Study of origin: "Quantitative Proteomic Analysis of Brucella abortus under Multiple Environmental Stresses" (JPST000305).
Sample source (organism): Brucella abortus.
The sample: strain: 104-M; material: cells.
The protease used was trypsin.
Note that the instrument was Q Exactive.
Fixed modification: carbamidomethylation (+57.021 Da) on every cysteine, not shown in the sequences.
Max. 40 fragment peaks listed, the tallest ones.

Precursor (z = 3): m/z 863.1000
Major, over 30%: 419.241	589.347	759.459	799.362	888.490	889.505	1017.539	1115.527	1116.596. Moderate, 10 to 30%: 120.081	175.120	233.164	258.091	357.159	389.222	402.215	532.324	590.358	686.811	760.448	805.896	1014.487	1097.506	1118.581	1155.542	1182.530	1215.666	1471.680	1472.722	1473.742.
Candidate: LFQMSGHVNTPCVVEEGLGIPFR
Estimated probability: 99%
Chemical formula: C115H179N31O33S2; Mass error: +2.3 ppm; Share of listed intensity explained: 80%; Bonds covered: 12 of 22; Protein: NADH-quinone oxidoreductase subunit F (nuoF, Q57DU6); Residues: 241-263; Species: Brucella abortus; Residues whose order the peaks leave open: L1-Q3, M4-N9, P11-C12, G17-L18, P21-F22
Assignments:
175.120,y1+
419.241,y3+
532.324,y4+
589.347,y5+
759.459,y7+
888.490,y8+
1017.539,y9+
1116.596,y10+
1215.666,y11+
389.222,b3+
1014.487,b9+
1115.527,b10+
686.811,b12++
1471.680,b13+
402.215,y3-NH3+
1155.542,y21-NH3++
1097.506,b10-H2O+
233.164,a2+
258.091,internal PC
357.159,internal PCV
120.081,imm. F